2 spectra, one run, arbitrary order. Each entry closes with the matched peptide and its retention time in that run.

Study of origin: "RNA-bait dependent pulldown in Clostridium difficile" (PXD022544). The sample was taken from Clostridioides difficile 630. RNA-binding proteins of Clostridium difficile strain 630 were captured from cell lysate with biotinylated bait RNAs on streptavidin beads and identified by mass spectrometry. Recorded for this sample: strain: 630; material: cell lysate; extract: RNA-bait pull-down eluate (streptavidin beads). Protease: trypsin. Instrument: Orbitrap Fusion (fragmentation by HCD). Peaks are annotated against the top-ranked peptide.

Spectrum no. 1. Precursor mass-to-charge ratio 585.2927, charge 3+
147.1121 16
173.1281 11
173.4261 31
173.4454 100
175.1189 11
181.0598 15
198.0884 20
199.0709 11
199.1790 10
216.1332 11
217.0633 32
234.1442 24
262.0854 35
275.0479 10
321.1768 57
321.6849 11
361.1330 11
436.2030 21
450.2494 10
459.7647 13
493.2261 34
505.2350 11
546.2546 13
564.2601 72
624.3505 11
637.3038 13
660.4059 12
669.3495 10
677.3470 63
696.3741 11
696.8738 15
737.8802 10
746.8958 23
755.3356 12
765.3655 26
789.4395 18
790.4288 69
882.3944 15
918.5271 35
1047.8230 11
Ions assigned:
147.1121 y1 +K
234.1442 y2 +S
321.1768 y3 +S
436.2030 y4 +N(deam)
493.2261 y5 +G
564.2601 y6 +A
677.3470 y7 +I
790.4288 y8 +I
918.5271 y9 +K
459.7647 y9++
624.3505 y12++ +SEI
696.3741 y14++ +SG
746.8958 y15++ +T
262.0854 b2 +M(ox)N
216.1332 y2-H2O
546.2546 y6-H2O
737.8802 y15-H2O++
198.0884 b2-CH4SO
361.1330 int SGSE
696.8738 y14++ M+1
Rank 1: M(ox)NTSGSEIKIIAGN(deam)SSK (99%)
Recorded at 23.6 min

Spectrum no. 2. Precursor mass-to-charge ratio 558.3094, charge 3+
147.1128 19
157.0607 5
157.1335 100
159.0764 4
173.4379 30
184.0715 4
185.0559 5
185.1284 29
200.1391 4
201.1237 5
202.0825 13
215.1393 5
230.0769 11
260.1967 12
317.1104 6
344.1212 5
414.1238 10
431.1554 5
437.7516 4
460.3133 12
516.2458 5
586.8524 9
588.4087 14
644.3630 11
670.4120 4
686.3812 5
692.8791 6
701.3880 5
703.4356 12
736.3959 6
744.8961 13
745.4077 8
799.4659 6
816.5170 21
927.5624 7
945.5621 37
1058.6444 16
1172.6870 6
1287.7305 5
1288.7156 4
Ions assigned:
147.1128 y1 +K
260.1967 y2 +I
460.3133 y4 +SL
588.4087 y5 +K
703.4356 y6 +D
816.5170 y7 +L
945.5621 y8 +E
1058.6444 y9 +I
1172.6870 y10 +N
586.8524 y10++
1287.7305 y11 +N(deam)
644.3630 y11++
701.3880 y12++ +N
744.8961 y13++ +S
185.1284 b2 +AL
927.5624 y8-H2O
157.1335 a2
184.0715 int SN-H2O
201.1237 int LS
202.0825 int SN
230.0769 int NN(deam)
317.1104 int SNN(deam)
344.1212 int NN(deam)N
431.1554 int SNN(deam)N
Rank 1: ALSNN(deam)NIELDKSLIK (90%) or ALSN(deam)NNIELDKSLIK (5%)
Too few site-determining ions to place the modification firmly.
Recorded at 27.4 min